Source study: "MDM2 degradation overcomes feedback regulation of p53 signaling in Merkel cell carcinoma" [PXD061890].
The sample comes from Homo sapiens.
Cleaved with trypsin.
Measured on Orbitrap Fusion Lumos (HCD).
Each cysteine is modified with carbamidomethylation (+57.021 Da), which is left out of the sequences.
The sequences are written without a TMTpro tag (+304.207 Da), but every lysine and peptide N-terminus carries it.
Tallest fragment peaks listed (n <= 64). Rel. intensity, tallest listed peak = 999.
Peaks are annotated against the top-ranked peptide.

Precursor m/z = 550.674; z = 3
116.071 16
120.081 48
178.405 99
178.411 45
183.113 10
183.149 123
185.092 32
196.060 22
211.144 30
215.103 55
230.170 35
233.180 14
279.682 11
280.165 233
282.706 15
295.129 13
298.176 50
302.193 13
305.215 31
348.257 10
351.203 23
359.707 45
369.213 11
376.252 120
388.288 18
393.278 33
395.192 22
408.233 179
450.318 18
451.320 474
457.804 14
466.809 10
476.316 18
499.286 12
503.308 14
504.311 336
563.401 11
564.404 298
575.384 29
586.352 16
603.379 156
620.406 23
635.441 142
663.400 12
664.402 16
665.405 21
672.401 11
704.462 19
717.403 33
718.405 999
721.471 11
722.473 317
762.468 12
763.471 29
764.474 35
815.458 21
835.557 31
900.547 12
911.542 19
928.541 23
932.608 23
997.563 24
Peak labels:
451.320	y1
564.404	y2
282.706	y2++
635.441	y3
722.473	y4
835.557	y5
932.608	y6
466.809	y6++
376.252	b1
504.311	b2
603.379	b3
718.405	b4
815.458	b5
928.541	b6
704.462	y4-H2O
457.804	y6-H2O++
586.352	b3-NH3
997.563	b7-H2O
348.257	a1
476.316	a2
575.384	a3
900.547	a6
183.149	int(PL-CO)
211.144	int(PL)
215.103	int(VD)
280.165	int(PLS-H2O)
298.176	int(PLS)
369.213	int(PLSA)
305.215	cleaved tag
Call: AQVDPLSALK
Match probability: 0.99
Modifications: only the fixed ones
Calculated monoisotopic mass: 1649.0009 Da
Share of listed intensity explained: 79%
Bond coverage: 9 of 9
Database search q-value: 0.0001